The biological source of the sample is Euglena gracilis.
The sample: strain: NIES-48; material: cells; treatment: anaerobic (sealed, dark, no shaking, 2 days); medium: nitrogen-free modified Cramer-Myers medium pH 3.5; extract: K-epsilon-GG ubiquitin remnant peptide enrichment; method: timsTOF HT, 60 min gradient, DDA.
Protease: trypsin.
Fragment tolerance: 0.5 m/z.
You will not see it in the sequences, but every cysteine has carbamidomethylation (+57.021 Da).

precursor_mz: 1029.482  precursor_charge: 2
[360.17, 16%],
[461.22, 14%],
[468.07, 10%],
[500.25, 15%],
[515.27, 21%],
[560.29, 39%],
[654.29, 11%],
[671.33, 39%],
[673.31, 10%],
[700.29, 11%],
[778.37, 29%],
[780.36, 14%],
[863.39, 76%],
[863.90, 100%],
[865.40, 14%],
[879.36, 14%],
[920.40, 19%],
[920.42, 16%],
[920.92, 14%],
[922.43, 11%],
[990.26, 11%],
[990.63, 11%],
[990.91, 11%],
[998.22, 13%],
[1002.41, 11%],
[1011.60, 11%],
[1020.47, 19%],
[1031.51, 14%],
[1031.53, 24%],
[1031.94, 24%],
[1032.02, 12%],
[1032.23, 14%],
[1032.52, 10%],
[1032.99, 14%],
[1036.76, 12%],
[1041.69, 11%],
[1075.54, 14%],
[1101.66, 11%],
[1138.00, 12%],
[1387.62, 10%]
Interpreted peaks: y3 360.17; y4 461.22; y5 560.29; y7 778.37; y12 1387.62; y15^2+ 863.90; y16^2+ 920.40; b6 671.33; y6-18 673.31; b6-17 654.29; a5 515.27; p-18^2+ 1020.47
Peptide matches: {"AFNPLQSEETYSMVTANR": 0.90}
Chemical formula: C88H136N24O31S
Calculated mass: 2056.9524 Da
Bonds covered: 7 of 17
Neutral mass: 2056.949 Da
Stretches of unproven order: A1-F2, P4-Q6, S7-Y11, S12-M13, A16-R18